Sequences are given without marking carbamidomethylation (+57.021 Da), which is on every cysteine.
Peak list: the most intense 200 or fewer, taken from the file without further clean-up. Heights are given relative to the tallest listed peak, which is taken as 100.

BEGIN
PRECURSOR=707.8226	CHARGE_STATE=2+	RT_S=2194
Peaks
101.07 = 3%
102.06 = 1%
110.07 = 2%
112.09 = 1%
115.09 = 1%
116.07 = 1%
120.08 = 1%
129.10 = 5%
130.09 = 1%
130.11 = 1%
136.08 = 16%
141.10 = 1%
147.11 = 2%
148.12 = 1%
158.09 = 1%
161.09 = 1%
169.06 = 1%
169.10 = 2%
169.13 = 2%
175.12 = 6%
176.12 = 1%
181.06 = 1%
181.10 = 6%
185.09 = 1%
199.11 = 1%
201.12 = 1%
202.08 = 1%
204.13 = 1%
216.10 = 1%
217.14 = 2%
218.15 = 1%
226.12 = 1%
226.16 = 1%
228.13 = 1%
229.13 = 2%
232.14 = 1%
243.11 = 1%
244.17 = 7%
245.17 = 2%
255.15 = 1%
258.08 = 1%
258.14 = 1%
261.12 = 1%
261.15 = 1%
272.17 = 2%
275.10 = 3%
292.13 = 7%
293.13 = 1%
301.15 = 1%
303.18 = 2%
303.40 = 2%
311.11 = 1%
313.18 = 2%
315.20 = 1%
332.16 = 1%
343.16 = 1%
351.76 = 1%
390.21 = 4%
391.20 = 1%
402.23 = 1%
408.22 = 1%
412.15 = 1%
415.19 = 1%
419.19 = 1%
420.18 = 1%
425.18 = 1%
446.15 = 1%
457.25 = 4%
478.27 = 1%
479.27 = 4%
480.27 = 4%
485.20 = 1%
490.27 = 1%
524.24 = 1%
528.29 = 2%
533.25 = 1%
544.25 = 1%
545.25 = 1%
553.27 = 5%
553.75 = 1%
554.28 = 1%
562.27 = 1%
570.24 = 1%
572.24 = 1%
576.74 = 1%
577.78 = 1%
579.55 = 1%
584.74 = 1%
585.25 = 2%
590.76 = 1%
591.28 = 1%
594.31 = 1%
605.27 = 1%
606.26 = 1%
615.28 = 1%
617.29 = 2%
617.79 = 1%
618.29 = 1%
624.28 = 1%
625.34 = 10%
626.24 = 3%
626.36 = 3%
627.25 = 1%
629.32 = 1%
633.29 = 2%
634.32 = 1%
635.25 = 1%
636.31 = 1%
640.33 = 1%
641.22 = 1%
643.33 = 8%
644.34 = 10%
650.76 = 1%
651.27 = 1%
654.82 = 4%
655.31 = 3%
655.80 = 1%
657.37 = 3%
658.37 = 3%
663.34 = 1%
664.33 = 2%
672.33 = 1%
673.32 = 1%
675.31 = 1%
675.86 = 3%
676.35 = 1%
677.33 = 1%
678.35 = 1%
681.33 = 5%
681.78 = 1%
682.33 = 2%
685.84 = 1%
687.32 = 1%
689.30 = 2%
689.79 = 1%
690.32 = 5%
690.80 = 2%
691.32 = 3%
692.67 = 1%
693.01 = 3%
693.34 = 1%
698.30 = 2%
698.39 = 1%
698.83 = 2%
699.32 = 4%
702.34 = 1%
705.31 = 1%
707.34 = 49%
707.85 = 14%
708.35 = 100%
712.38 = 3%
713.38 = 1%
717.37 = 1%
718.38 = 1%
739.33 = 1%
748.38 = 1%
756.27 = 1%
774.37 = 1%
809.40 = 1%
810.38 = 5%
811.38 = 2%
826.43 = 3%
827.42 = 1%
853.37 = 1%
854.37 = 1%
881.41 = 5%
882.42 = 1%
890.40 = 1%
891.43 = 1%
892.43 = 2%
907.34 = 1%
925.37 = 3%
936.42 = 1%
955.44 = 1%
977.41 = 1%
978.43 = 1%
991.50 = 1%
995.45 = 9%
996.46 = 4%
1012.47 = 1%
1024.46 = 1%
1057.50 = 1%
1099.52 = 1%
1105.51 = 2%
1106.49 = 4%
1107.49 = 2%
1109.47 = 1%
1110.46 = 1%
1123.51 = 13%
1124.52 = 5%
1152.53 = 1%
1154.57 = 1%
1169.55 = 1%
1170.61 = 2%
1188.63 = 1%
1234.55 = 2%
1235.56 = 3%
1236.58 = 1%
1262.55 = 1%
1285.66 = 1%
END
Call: YQQNAEQYGGTR 0.99
Elemental formula: C59H87N19O22; Theoretical neutral mass: 1413.6273 Da; Backbone bonds with an ion: 8 of 11; Species: Homo sapiens; Precursor neutral mass: 1413.631 Da
Interpreted peaks: y1 at 175.12; y4 at 390.21; y5 at 553.27; y6 at 681.33; y7 at 810.38; y8 at 881.41; y9 at 995.45; y10 at 1123.51; b2 at 292.13; b3 at 420.18; b5 at 605.27; y1-17 at 158.09; y6-18(2+) at 332.16; y9-17 at 978.43; y10-18 at 1105.51; y10-17 at 1106.49; y11-17 at 1234.55; y11-18(2+) at 617.29; b2-17 at 275.10; int GGT at 216.10; imm Q at 101.07; imm E at 102.06; imm R-17 at 112.09; imm Y at 136.08; y1 iso1 at 176.12; b2 iso1 at 293.13; y11-18(2+) iso1 at 617.79; y11-18(2+) iso2 at 618.29; y7 iso1 at 811.38; y9 iso1 at 996.46; y10-17 iso1 at 1107.49; y10 iso1 at 1124.52; y11-17 iso1 at 1235.56

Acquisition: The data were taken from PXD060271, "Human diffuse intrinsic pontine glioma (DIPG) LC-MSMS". The sample originates from Homo sapiens. Protease used: trypsin. Instrument and fragmentation method: Q Exactive HF, HCD.